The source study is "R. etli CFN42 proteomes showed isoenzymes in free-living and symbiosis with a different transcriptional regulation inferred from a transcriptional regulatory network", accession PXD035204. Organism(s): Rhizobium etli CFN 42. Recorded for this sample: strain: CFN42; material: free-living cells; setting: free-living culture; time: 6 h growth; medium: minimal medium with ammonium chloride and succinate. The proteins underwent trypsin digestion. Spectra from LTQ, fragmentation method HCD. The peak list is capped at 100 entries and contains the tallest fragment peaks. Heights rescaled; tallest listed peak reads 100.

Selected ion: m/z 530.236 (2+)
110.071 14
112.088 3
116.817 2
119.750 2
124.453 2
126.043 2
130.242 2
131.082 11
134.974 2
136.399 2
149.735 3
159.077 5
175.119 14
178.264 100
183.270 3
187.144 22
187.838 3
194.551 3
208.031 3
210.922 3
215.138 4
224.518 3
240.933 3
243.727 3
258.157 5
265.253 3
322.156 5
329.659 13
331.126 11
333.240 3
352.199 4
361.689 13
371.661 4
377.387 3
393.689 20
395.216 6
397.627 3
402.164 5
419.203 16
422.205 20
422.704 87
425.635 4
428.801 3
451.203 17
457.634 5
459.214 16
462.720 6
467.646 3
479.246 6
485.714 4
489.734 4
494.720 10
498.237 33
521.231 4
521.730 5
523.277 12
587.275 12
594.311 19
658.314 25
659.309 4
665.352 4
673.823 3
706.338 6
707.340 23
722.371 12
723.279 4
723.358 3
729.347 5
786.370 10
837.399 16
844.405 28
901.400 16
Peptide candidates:
1. ASDGAAQHM(+15.99)R (99%)
PTMs: oxidation on M9
Monoisotopic mass: 1058.4563 Da
Matched intensity: 48%
Backbone bonds with an ion: 9 of 9
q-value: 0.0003
Protein match: Hypothetical conserved protein (RHE_CH02340, Q2K7R6)
Residues: 1997-2006
Taxon: Rhizobium etli
Observed mass: 1058.457 Da
Fragment annotation: 110.071 -> imm H; 112.088 -> imm R-NH3; 131.082 -> a2; 159.077 -> b2; 175.119 -> y1; 258.157 -> y2-CH4SO; 322.156 -> y2; 329.659 -> y5++; 331.126 -> b4; 361.689 -> y7-CH4SO++; 393.689 -> y7++; 395.216 -> y3-CH4SO; 402.164 -> b5; 419.203 -> y8-CH4SO++; 451.203 -> y8++; 459.214 -> y3; 462.720 -> y9-CH4SO++; 485.714 -> y9-H2O++; 494.720 -> y9++; 498.237 -> prec-CH4SO++; 521.231 -> prec-H2O++; 523.277 -> y4-CH4SO; 587.275 -> y4; 594.311 -> y5-CH4SO; 658.314 -> y5; 665.352 -> y6-CH4SO; 722.371 -> y7-CH4SO; 729.347 -> y6; 786.370 -> y7; 837.399 -> y8-CH4SO; 901.400 -> y8